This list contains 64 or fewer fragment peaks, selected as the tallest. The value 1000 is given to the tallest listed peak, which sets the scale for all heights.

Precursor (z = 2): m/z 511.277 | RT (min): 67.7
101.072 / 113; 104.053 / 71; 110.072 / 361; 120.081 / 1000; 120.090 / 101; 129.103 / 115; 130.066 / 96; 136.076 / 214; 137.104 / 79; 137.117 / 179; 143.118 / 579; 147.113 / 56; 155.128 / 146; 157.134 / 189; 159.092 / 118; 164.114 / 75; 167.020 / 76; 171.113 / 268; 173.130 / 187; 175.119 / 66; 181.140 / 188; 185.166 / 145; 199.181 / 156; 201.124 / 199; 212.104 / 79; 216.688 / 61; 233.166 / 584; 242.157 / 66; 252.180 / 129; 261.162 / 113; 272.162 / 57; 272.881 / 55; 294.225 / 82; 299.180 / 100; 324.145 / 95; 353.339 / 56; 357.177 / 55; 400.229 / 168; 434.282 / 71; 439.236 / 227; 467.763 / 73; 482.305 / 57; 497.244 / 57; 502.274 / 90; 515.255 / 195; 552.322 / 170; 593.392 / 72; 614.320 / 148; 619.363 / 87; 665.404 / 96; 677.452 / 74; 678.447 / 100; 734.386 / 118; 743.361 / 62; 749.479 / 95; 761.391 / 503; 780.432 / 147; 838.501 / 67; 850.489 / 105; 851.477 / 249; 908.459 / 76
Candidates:
- LFFVDTGSK(+8.01)	secure
Modified residues: a heavy SILAC label on K9; Calculated monoisotopic mass: 1020.5371 Da; Source protein: Ribosome biogenesis protein NOP53 (NOP53, Q9NZM5); Neutral mass: 1020.539 Da
Identified fragments: 155.13 (y1), 242.16 (y2), 299.18 (y3), 400.23 (y4), 515.26 (y5), 614.32 (y6), 761.39 (y7), 908.46 (y8), 261.16 (b2), 137.12 (y1-H2O), 497.24 (y5-H2O), 233.17 (a2), 502.27 (precursor-H2O++), 120.08 (Imm-F)

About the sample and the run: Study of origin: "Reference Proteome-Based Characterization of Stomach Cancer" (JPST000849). Species: Homo sapiens. Recorded for this sample: strain: SNU-16; material: cells; health: stomach cancer; fraction: fraction 6. The enzyme used for digestion was trypsin. Which instrument and fragmentation? Q Exactive and HCD.